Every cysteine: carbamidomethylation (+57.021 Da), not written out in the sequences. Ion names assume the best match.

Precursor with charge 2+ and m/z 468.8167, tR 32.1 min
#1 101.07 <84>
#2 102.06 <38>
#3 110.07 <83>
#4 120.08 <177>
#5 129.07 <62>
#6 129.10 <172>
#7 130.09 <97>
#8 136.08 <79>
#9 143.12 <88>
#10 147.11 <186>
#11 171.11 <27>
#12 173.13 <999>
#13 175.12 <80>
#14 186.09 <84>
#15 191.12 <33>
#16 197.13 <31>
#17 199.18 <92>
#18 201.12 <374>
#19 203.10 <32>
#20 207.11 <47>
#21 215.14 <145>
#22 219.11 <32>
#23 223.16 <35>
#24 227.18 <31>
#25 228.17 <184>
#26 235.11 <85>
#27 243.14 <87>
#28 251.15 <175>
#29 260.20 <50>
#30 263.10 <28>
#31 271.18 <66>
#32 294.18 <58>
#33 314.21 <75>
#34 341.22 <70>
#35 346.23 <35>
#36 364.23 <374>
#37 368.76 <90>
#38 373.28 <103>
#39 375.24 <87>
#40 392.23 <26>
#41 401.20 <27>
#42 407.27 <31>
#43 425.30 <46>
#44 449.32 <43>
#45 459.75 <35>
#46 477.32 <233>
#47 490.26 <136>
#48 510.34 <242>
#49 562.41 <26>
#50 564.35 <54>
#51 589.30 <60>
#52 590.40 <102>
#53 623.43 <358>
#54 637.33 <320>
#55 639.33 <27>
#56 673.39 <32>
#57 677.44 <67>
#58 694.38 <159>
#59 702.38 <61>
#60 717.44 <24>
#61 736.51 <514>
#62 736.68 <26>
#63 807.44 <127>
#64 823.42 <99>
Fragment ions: 147.11 = y1+; 260.20 = y2+; 373.28 = y3+; 510.34 = y4+; 623.43 = y5+; 736.51 = y6+; 368.76 = y6++; 425.30 = y7++; 201.12 = b2+; 314.21 = b3+; 564.35 = b5+; 677.44 = b6+; 129.10 = y1-H2O+; 130.09 = y1-NH3+; 173.13 = a2+; 199.18 = int(LI-CO); 223.16 = int(LH-CO); 227.18 = int(LI); 251.15 = int(LH); 364.23 = int(ILH); 477.32 = int(LILH); 110.07 = immonium H
Interpretation: SLILHLLK (firm)
PTMs: none; Molecular formula: C45H81N11O10; Precursor mass error: +2.2 ppm; Intensity explained: 59%; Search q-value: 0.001; Precursor neutral mass: 935.619 Da; Order not fixed by the main ion series: none
Apparently also in the isolation window: GAGLFDVTR (2+, m/z 468.25): 129.07 = b2+; 175.12 = y1+; 186.09 = b3+; 375.24 = y3+; 490.26 = y4+; 637.33 = y5+; 807.44 = y7+

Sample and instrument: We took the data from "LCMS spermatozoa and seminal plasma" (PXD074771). Organism: Equus caballus. Experimental condition: material: seminal plasma. Enzyme: trypsin. These are HCD spectra acquired on Q Exactive HF.